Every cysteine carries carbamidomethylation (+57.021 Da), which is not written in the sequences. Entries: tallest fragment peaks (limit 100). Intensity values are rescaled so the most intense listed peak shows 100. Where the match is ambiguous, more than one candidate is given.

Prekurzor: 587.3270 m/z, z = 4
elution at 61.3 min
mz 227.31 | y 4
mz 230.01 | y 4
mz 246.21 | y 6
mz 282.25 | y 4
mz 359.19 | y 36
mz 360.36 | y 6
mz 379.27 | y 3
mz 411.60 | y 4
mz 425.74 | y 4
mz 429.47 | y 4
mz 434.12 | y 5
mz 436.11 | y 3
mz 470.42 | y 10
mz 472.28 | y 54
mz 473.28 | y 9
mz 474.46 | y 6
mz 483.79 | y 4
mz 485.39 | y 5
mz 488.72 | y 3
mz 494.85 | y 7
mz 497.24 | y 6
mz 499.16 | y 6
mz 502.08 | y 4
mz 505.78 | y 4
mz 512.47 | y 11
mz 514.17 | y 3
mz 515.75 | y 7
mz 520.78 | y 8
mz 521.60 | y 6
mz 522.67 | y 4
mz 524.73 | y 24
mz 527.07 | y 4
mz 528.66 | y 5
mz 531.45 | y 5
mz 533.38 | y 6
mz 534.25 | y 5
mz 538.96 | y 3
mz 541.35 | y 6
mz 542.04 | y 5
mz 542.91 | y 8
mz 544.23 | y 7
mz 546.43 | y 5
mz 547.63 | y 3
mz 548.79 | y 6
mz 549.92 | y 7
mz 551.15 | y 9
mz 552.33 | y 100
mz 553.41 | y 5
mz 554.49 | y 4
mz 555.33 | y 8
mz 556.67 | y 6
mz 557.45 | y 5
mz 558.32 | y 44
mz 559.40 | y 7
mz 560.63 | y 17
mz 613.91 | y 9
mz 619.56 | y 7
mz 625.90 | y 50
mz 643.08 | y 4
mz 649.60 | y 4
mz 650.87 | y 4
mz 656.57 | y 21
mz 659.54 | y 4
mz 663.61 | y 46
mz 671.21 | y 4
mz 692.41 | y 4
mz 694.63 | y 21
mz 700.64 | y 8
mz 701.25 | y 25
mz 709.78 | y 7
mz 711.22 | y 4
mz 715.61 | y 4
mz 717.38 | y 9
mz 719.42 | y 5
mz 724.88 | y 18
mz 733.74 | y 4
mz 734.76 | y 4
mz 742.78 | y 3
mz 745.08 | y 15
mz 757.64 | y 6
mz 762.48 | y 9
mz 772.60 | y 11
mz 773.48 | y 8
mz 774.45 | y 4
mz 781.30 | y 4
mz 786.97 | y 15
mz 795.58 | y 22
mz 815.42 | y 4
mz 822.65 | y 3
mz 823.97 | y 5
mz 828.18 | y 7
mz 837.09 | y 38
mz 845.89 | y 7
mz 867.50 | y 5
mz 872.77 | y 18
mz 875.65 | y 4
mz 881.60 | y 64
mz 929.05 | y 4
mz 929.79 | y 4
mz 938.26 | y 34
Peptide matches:
1. TKIEVSEDGTKASAATTAILIAR	99%
Molecular formula: C100H176N28O36
Precursor mass error: -0.6 ppm
Backbone bonds with an ion: 7 of 22
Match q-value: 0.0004
Organism: Gallus gallus
Precursor neutral mass: 2345.279 Da
Labelled peaks:
- 881.60: b18(2+)
- 472.28: y4 or b4
- 625.90: y19(3+) or b19(3+)
- 663.61: b20(3+)
- 837.09: b17-18(2+)
- 359.19: y3
- 938.26: y19(2+) or b19(2+)
- 795.58: b16(2+)
- 694.63: y14(2+)
- 724.88: b22(3+)
- 745.08: b15(2+)
- 360.36: y3 13C
- 246.21: y2

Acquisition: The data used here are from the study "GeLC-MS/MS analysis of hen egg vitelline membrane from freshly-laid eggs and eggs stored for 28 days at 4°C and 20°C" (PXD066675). The sample was sourced from Gallus gallus. The sample: strain: Lohmann Tradition laying hens; material: egg vitelline membrane; time: 0 days (freshly laid); treatment: none (freshly laid). Proteins were digested with trypsin. Acquisition was done on LTQ Orbitrap Velos. Expect fragment mass errors of up to 0.5 m/z.